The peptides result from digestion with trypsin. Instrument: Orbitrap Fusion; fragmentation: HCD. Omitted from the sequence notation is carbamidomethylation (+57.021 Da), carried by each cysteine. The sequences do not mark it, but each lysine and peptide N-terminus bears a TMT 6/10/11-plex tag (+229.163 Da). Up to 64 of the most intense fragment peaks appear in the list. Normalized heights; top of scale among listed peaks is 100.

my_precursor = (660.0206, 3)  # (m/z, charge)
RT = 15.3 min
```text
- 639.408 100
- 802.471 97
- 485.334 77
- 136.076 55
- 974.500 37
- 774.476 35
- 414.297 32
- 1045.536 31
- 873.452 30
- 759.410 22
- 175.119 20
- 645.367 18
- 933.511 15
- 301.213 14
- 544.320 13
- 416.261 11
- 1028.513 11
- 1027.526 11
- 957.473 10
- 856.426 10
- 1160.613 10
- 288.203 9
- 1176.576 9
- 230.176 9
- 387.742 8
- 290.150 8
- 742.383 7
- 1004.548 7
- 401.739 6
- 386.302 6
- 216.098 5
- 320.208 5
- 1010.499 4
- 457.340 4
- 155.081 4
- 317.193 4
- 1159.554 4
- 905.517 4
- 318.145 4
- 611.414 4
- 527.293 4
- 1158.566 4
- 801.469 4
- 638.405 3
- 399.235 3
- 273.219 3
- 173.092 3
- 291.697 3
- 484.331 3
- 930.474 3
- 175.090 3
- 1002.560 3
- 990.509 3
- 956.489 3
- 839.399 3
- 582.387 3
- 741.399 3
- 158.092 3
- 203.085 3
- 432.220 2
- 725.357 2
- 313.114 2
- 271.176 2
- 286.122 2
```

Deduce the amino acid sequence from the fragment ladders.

The 3+ precursor at m/z 660.0206 corresponds to a neutral mass of 1977.040 Da.

y ladder as read from the C-terminus, with water plus a proton (19.018) as the base:
y1 175.119: +156.101 = R
y2 288.203: +113.084 = L/I
y3 416.261: +128.058 = Q
y4 544.320: +128.059 = Q
y5 645.367: +101.047 = T
y6 759.410: +114.043 = N
y7 873.452: +114.042 = N
y8 974.500: +101.048 = T
y9 1045.536: +71.036 = A
y10 1176.576: +131.040 = M
Last y ion to whole peptide (MH+): 801.47 = a stretch of undetermined residues

b ladder as read from the N-terminus, with a proton (1.007) as the base:
b ion 639.408: +638.401 = a stretch of undetermined residues
b ion 802.471: +163.063 = Y
b ion 933.511: +131.040 = M
b ion 1004.548: +71.037 = A

Result: [638.401]YMATNNTQQLR, incomplete where a mass is shown. Mass does not tell L from I, so L stands for either.

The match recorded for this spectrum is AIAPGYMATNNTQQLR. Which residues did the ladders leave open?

Gap 638.401 -> [+229.1629]-AIAPG (638.395)
Whole peptide: calculated 1977.030 Da, measured 1977.040.

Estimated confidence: 99%
Labelled peaks:
175.119	y1 +R
288.203	y2 +L
416.261	y3 +Q
544.320	y4 +Q
645.367	y5 +T
759.410	y6 +N
873.452	y7 +N
974.500	y8 +T
1045.536	y9 +A
1176.576	y10 +M
639.408	b5
802.471	b6 +Y
933.511	b7 +M
1004.548	b8 +A
158.092	y1-NH3
271.176	y2-NH3
399.235	y3-NH3
527.293	y4-NH3
741.399	y6-H2O
742.383	y6-NH3
856.426	y7-NH3
956.489	y8-H2O
957.473	y8-NH3
1027.526	y9-H2O
1028.513	y9-NH3
1158.566	y10-H2O
1159.554	y10-NH3
905.517	a7
155.081	internal PG
173.092	internal AT
175.090	internal MA-CO
203.085	internal MA
216.098	internal TN
318.145	internal PGY
136.076	imm(Y)